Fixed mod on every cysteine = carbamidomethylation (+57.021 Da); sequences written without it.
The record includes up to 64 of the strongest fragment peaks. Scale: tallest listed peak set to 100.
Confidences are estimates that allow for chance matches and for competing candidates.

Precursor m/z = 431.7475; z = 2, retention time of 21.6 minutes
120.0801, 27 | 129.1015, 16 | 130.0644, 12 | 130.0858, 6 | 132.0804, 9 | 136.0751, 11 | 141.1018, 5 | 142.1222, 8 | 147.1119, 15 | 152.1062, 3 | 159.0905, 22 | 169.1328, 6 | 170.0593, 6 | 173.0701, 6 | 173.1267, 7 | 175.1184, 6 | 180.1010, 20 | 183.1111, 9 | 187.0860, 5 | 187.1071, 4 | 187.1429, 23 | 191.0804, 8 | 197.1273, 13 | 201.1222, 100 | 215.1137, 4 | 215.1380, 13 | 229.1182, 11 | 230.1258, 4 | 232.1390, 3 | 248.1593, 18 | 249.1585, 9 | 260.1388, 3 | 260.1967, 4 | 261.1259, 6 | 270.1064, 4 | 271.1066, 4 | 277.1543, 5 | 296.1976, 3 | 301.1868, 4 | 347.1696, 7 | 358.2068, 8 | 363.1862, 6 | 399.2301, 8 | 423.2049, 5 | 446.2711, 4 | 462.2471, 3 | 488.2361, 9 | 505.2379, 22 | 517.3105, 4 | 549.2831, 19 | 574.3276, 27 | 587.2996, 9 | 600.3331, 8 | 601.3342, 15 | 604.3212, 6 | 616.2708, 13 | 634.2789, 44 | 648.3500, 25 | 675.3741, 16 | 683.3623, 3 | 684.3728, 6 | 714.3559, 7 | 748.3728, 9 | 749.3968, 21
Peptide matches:
#1 LTVSVDTK (prob. 99%)
Share of listed intensity explained: 24%; Backbone bonds with an ion: 7 of 7; Protein match: Arrestin C-terminal-like domain-containing protein (arrd-1, O44847); Species: Caenorhabditis elegans
Annotated peaks:
120.0801, 27 (?) | 129.1015, 16 (y1-H2O) | 130.0644, 12 (?) | 130.0858, 6 (y1-NH3) | 132.0804, 9 (?) | 136.0751, 11 (?) | 141.1018, 5 (?) | 142.1222, 8 (?) | 147.1119, 15 (y1) | 152.1062, 3 (?) | 159.0905, 22 (?) | 169.1328, 6 (?) | 170.0593, 6 (?) | 173.0701, 6 (?) | 173.1267, 7 (?) | 175.1184, 6 (?) | 180.1010, 20 (?) | 183.1111, 9 (?) | 187.0860, 5 (?) | 187.1071, 4 (?) | 187.1429, 23 (a2) | 191.0804, 8 (?) | 197.1273, 13 (b2-H2O) | 201.1222, 100 (?) | 215.1137, 4 (?) | 215.1380, 13 (b2) | 229.1182, 11 (?) | 230.1258, 4 (?) | 232.1390, 3 (?) | 248.1593, 18 (y2) | 249.1585, 9 (?) | 260.1388, 3 (?) | 260.1967, 4 (?) | 261.1259, 6 (?) | 270.1064, 4 (?) | 271.1066, 4 (?) | 277.1543, 5 (?) | 296.1976, 3 (b3-H2O) | 301.1868, 4 (?) | 347.1696, 7 (?) | 358.2068, 8 (?) | 363.1862, 6 (y3) | 399.2301, 8 (?) | 423.2049, 5 (?) | 446.2711, 4 (?) | 462.2471, 3 (y4) | 488.2361, 9 (?) | 505.2379, 22 (?) | 517.3105, 4 (?) | 549.2831, 19 (y5) | 574.3276, 27 (?) | 587.2996, 9 (?) | 600.3331, 8 (?) | 601.3342, 15 (?) | 604.3212, 6 (?) | 616.2708, 13 (?) | 634.2789, 44 (?) | 648.3500, 25 (y6) | 675.3741, 16 (?) | 683.3623, 3 (?) | 684.3728, 6 (?) | 714.3559, 7 (?) | 748.3728, 9 (?) | 749.3968, 21 (y7)

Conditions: organism=Caenorhabditis elegans. Experimental condition: material: embryos; treatment: heat stress (26 °C); extract: GFP-Trap immunoprecipitation. Digestion: trypsin. Fragmentation was carried out by HCD, with Orbitrap Exploris 480 as the instrument.